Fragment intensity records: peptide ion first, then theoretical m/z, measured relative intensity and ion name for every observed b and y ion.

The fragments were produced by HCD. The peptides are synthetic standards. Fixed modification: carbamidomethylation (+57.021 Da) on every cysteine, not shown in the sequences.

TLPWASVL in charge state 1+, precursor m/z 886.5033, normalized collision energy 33
215.139 <19> b2+
231.170 <5> y2+
312.192 <17> b3+
389.239 <4> y4+
498.271 <6> b4+
569.308 <17> b5+
575.319 <7> y5+
656.340 <8> b6+
672.372 <100> y6+
755.409 <5> b7+
785.456 <2> y7+

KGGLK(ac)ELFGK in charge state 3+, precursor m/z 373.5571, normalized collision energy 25
147.113 <19> y1+
176.105 <4> y3++
186.124 <15> b2+
204.134 <69> y2+
232.647 <5> y4++
263.671 <22> b5++
328.192 <11> b6++
351.203 <100> y3+
356.229 <37> b4+
382.221 <12> y6++
464.287 <64> y4+
526.335 <37> b5+
593.329 <80> y5+
655.377 <57> b6+
763.435 <3> y6+
768.461 <11> b7+

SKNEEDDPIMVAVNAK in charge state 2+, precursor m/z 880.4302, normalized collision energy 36
147.113 <39> y1+
216.134 <66> b2+
218.150 <43> y2+
330.177 <33> b3+
332.193 <100> y3+
431.261 <58> y4+
502.298 <98> y5+
514.730 <5> b9++
580.250 <16> b10++
588.262 <7> b5+
601.367 <48> y6+
703.289 <21> b6+
732.407 <43> y7+
818.316 <35> b7+
942.544 <82> y9+
1028.453 <31> b9+
1057.571 <16> y10+
1159.494 <28> b10+
1172.598 <22> y11+
1301.641 <13> y12+
1329.599 <5> b12+

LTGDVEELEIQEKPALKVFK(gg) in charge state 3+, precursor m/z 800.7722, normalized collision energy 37
131.081 <5> y1++
215.139 <63> b2+
254.150 <18> y3++
261.156 <76> y1+
387.187 <22> b4+
408.224 <99> y2+
486.256 <6> b5+
507.293 <21> y3+
615.298 <7> b6+
635.388 <33> y4+
707.924 <8> y11++
744.341 <11> b7+
748.472 <24> y5+
819.509 <7> y6+
828.988 <9> y13++
893.509 <5> y14++
916.561 <100> y7+
958.030 <5> y15++
1044.656 <24> y8+
1173.699 <15> y9+
1301.758 <14> y10+
1414.842 <12> y11+
1543.884 <11> y12+
1656.968 <3> y13+

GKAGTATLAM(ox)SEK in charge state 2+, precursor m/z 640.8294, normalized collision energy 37
147.113 <17> y1+
186.124 <100> b2+
257.161 <38> b3+
276.155 <7> y2+
314.182 <9> b4+
363.187 <26> y3+
415.230 <2> b5+
486.267 <2> b6+
510.223 <24> y4+
581.260 <31> y5+
587.315 <7> b7+
612.319 <5> y12++
694.344 <20> y6+
700.399 <3> b8+
771.436 <5> b9+
795.392 <27> y7+
866.429 <25> y8+
967.477 <12> y9+
1024.498 <30> y10+
1095.535 <37> y11+

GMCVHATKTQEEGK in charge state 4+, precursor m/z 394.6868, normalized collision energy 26
147.113 <4> y1+
189.069 <5> b2+
204.134 <12> y2+
333.177 <3> y3+
346.167 <2> y6++
376.860 <17> y10+++
409.882 <8> y11+++
410.214 <7> y7++
460.738 <6> y8++
462.219 <5> y4+
463.226 <100> y12+++
496.256 <19> y9++
506.906 <13> y13+++
564.786 <44> y10++
590.278 <4> y5+
614.320 <6> y11++
691.326 <9> y6+
694.335 <5> y12++
819.421 <2> y7+
920.468 <3> y8+
991.505 <3> y9+

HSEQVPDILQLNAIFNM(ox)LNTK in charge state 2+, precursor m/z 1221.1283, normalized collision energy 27
225.098 <18> b2+
482.199 <18> b4+
581.268 <100> b5+
883.434 <18> y7+
906.432 <18> b8+
1019.516 <9> b9+
1147.574 <9> b10+
1181.598 <18> y10+
1260.658 <9> b11+
1558.822 <9> b14+
1860.989 <45> y16+

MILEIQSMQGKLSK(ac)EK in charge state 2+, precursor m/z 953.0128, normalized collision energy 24
147.113 <7> y1+
245.132 <12> b2+
358.216 <11> b3+
446.261 <9> y3+
487.258 <61> b4+
533.293 <28> y4+
600.343 <29> b5+
646.377 <12> y5+
709.887 <29> y12++
728.401 <8> b6+
774.409 <49> y13++
815.433 <12> b7+
830.951 <100> y14++
831.493 <40> y7+
879.960 <12> b15++
887.493 <11> y15++
959.552 <33> y8+
1090.593 <13> y9+
1177.625 <63> y10+
1305.683 <71> y11+
1372.733 <13> b12+
1418.767 <32> y12+
1629.870 <11> b14+

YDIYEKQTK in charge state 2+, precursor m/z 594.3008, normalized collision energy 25
147.113 <11> y1+
248.160 <12> y2+
279.098 <44> b2+
376.219 <9> y3+
392.182 <24> b3+
398.714 <3> y6++
455.256 <100> y7++
504.314 <20> y4+
512.769 <31> y8++
555.245 <4> b4+
633.357 <29> y5+
684.288 <7> b5+
796.420 <84> y6+
812.383 <3> b6+
909.504 <35> y7+
940.441 <8> b7+
1024.531 <13> y8+
1041.489 <9> b8+

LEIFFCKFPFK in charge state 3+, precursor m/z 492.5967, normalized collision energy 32
147.113 <34> y1+
243.134 <100> b2+
294.181 <22> y2+
356.218 <6> b3+
391.234 <82> y3+
413.718 <12> y6++
487.252 <47> y7++
503.286 <3> b4+
538.302 <46> y4+
560.786 <74> y8++
617.328 <32> y9++
666.397 <22> y5+
681.849 <14> y10++
826.428 <66> y6+
973.496 <73> y7+
1120.565 <33> y8+

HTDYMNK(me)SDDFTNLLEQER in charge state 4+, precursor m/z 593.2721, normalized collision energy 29
175.119 <8> y1+
239.114 <8> b2+
432.220 <25> y3+
553.732 <10> b9++
561.263 <100> y4+
566.247 <3> b14+++
611.246 <34> b10++
674.347 <69> y5+
684.780 <34> b11++
735.304 <17> b12++
787.431 <13> y6+
792.325 <79> b13++
848.867 <20> b14++
901.474 <9> y7+

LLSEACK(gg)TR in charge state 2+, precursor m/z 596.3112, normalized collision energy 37
175.119 <8> y1+
227.175 <14> b2+
276.167 <6> y2+
314.207 <3> b3+
339.671 <1> y4++
375.190 <3> y5++
483.227 <1> y7++
518.305 <9> y3+
678.335 <22> y4+
749.372 <36> y5+
878.415 <19> y6+
965.447 <100> y7+
1078.531 <9> y8+